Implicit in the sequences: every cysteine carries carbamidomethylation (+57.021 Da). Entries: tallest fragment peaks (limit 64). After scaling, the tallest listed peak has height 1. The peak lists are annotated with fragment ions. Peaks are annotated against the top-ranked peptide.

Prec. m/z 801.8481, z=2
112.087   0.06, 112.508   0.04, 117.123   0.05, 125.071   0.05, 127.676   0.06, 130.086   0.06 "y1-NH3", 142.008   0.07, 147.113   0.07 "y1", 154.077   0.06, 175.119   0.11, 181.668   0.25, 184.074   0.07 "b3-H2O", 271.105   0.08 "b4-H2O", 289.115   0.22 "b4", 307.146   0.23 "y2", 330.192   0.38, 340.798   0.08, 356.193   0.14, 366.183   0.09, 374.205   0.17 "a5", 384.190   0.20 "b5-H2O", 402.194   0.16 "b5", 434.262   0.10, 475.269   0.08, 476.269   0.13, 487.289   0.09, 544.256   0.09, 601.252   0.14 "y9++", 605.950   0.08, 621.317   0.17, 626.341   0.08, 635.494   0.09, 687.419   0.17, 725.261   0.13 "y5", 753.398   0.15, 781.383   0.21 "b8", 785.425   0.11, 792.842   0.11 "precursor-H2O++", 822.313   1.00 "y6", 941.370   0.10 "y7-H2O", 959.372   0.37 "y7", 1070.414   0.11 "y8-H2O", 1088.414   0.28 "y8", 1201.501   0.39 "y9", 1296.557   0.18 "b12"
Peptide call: GSGSIIEHPCEECK
Conf.: very strong, 99%
Monoisotopic mass: 1601.6814 Da
Error: +0.2 ppm
Share of listed intensity explained: 61%
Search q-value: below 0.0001
Species: Mycobacterium tuberculosis

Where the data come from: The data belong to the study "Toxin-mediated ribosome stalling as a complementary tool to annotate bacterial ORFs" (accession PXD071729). The sample derives from Mycobacterium tuberculosis H37Rv. The proteins were cleaved with trypsin. Spectrometer: Orbitrap Eclipse.